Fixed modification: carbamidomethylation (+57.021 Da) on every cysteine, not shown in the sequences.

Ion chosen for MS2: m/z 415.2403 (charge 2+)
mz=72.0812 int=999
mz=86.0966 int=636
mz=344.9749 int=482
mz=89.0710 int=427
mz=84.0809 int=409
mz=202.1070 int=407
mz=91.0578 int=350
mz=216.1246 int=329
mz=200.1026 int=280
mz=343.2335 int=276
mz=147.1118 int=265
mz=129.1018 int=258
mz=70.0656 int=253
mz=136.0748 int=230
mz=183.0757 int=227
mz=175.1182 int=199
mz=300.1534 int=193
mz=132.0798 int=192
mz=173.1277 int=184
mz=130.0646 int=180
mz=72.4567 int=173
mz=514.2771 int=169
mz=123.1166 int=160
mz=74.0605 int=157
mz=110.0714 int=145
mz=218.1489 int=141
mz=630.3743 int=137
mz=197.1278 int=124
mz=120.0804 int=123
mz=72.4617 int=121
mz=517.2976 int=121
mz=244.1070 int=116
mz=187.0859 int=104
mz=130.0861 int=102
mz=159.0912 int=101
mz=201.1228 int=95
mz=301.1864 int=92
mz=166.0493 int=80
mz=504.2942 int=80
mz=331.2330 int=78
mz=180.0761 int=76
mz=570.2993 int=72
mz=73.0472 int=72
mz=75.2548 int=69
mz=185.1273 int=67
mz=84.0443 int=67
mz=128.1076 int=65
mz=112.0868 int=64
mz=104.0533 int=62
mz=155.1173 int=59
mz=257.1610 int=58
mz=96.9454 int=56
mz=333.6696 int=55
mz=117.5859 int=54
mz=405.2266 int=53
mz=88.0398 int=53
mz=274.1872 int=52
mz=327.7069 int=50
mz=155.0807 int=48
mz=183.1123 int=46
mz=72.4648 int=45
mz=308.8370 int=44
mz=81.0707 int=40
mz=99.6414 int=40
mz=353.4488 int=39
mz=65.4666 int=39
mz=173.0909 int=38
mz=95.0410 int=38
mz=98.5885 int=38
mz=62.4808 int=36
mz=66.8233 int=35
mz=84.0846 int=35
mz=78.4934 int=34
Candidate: AQLADLAK - 99%
Molecular formula: C36H64N10O12
Calculated mass: 828.4705 Da
Mass error: -5.4 ppm
Bond coverage: 5 of 7
Measured neutral mass: 828.466 Da
Residues the ladder does not order: A1-Q2, A4-D5
Assigned peaks: 84.04 immonium Q-NH3; 84.08 immonium K-NH3; 86.10 immonium L/I; 88.04 immonium D; 129.10 y1-H2O; 130.09 y1-NH3; 147.11 y1; 183.08 b2-NH3; 200.10 b2; 201.12 y2-NH3; 218.15 y2; 331.23 y3; 517.30 y5; 630.37 y6

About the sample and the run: This one is from Nitrospira moscoviensis. Recorded for this sample: run type: fraction series; strain: M-1; genome: NZ_CP011801.1; material: cells; medium: NOB mineral salts medium with nitrite; setting: membrane bioreactor, steady state; extract: soluble protein fraction, high pH reversed-phase fractionated; fraction: high pH fraction 8. Digestion: trypsin. MS/MS acquired on Q Exactive.